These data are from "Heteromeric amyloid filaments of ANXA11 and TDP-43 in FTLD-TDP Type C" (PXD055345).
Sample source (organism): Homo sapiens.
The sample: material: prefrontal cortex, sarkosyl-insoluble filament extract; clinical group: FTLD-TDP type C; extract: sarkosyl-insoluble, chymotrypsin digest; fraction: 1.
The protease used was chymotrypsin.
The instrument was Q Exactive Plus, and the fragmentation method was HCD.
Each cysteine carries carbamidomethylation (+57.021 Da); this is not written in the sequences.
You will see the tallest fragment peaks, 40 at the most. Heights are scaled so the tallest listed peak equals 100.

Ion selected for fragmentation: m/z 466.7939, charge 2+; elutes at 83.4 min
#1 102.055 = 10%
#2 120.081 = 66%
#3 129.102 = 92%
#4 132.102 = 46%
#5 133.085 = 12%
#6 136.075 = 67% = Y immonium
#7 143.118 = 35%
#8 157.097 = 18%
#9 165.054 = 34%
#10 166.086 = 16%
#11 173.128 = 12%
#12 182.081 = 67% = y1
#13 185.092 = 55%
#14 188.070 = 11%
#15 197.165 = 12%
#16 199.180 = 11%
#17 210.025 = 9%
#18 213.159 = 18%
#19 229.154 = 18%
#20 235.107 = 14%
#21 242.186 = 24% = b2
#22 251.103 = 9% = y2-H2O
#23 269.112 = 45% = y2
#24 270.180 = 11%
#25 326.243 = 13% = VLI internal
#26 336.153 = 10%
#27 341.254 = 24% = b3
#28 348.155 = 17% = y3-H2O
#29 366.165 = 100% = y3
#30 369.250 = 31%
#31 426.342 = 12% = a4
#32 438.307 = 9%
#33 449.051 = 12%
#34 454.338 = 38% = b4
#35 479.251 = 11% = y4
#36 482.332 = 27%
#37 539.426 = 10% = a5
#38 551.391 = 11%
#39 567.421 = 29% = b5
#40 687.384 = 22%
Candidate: LKVLIPSY, very high
Mods: none
Elemental formula: C46H77N9O11
Theoretical neutral mass: 931.5743 Da
Explained intensity: 43%
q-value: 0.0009
Measured neutral mass: 931.573 Da
Stretches of unproven order: L1-K2